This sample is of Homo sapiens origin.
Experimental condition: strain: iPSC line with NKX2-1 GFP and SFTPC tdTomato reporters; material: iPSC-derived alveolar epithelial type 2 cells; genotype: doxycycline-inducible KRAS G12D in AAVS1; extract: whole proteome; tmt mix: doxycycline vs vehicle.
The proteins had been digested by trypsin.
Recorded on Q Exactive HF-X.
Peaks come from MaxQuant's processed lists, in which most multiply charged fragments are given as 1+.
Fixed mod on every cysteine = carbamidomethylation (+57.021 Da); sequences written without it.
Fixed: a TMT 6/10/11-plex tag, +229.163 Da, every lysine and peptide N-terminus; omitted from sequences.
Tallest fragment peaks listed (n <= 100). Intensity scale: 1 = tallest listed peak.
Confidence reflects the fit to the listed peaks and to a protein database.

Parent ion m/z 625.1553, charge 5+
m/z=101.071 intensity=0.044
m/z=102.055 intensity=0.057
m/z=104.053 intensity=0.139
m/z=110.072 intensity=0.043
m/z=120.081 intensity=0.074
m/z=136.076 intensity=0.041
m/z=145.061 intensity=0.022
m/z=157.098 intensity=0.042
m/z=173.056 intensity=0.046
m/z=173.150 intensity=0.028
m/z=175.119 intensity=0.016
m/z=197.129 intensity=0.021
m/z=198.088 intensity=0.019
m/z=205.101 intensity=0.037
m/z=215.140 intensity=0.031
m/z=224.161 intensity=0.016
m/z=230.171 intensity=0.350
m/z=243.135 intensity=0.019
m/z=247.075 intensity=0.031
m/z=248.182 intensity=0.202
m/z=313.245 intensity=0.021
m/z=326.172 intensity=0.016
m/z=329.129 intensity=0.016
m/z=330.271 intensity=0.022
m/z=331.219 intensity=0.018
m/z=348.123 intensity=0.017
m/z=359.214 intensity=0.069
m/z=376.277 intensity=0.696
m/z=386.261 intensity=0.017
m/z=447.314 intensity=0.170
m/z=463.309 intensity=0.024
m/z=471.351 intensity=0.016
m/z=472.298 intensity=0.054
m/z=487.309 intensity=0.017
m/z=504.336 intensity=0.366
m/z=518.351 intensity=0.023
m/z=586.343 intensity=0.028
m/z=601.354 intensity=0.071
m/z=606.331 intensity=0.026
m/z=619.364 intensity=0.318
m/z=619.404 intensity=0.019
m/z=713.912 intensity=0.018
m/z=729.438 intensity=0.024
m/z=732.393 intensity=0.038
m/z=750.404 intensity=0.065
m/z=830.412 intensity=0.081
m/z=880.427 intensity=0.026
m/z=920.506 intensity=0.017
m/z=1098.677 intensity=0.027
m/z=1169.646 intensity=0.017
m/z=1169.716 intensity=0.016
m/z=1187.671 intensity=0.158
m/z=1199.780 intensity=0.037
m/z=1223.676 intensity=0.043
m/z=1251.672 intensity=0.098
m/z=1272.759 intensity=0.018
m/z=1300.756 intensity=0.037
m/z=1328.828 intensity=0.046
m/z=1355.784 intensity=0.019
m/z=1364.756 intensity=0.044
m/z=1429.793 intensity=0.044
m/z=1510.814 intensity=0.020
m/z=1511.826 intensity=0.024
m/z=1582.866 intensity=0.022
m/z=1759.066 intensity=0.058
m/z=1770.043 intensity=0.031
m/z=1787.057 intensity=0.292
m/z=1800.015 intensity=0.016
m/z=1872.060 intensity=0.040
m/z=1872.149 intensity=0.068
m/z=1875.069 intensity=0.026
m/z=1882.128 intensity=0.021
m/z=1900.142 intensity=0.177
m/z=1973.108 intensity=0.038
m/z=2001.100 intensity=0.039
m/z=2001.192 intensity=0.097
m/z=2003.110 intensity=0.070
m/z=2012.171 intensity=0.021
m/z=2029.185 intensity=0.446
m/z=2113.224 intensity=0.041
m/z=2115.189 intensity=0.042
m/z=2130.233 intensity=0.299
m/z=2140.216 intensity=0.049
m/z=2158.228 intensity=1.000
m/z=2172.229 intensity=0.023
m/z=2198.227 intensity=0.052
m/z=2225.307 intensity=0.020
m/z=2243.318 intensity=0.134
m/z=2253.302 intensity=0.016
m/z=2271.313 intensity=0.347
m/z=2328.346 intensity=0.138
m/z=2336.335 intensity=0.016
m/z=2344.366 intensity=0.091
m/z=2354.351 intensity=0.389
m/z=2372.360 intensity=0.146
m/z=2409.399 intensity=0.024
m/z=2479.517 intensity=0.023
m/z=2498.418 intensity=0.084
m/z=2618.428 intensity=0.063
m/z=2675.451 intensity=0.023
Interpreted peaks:
y1+	376.277
y2+	447.314
y2++	224.161
y3+	504.336
y4+	619.364
y5+	750.404
b1+	359.214
b2+	472.298
b3+	586.343
b5+	830.412
b6+	1187.671
b7+	1300.756
b8+	1429.793
b9+	1787.057
b10+	1900.142
b11+	2029.185
b12+	2158.228
b13+	2271.313
b14+	2372.360
b16+	2618.428
b17+	2675.451
y3-NH3+	487.309
y4-H2O+	601.354
y5-H2O+	732.393
b9-NH3+	1770.043
b10-H2O+	1882.128
b11-NH3+	2012.171
b12-H2O+	2140.216
b13-H2O+	2253.302
b14-H2O+	2354.351
a1+	331.219
a7+	1272.759
a9+	1759.066
a10+	1872.149
a11+	2001.192
a12+	2130.233
a13+	2243.318
a14+	2344.366
internal DG-CO	145.061
internal DG	173.056
internal LT-H2O	197.129
internal LT	215.140
internal LE	243.135
internal MD	247.075
internal TMD	348.123
internal KL	471.351
internal EKLE	729.438
imm E	102.055
imm M	104.053
intact tag	230.171
Sequence: ELNEDKLEKLEELTMDGAK
Confidence in the match: very strong, 99%
Formula: C125[13C]16H237N27[15N]4O44S | Calculated mass: 3120.7400 Da | Bonds covered: 17 of 18 | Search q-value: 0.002 | Protein match: Nucleolar protein 56 (NOP56, O00567) | Species: Homo sapiens | Order not shown by the fragments: E4-D5